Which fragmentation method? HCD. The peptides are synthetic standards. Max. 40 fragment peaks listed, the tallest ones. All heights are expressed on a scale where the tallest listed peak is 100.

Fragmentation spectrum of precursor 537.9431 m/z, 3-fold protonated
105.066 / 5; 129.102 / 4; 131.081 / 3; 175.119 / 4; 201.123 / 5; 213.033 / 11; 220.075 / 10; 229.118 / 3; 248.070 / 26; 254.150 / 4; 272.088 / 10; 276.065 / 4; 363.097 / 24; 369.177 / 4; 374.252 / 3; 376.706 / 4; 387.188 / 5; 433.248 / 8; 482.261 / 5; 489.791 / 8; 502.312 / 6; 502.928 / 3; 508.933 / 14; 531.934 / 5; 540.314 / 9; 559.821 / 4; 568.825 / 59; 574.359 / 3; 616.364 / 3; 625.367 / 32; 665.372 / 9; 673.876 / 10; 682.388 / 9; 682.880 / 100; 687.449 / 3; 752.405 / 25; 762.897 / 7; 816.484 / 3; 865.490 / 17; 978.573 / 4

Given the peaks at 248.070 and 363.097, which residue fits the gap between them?
The spacing comes out at 115.027. That corresponds to aspartate (D), residue mass 115.027.

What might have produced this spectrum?
SC(+57.02)DLGTILSYQAKR 99%

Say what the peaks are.
175.119  y1
374.252  y3
502.312  y4
665.372  y5
752.405  y6
376.706  y6++
865.490  y7
433.248  y7++
978.573  y8
489.791  y8++
540.314  y9++
568.825  y10++
625.367  y11++
682.880  y12++
762.897  y13++
508.933  y13+++
248.070  b2
363.097  b3
559.821  y10-H2O++
616.364  y11-H2O++
673.876  y12-H2O++
220.075  a2
201.123  int(LS)
229.118  int(DL)
276.065  int(C(+57.02)D)
387.188  int(DLGT)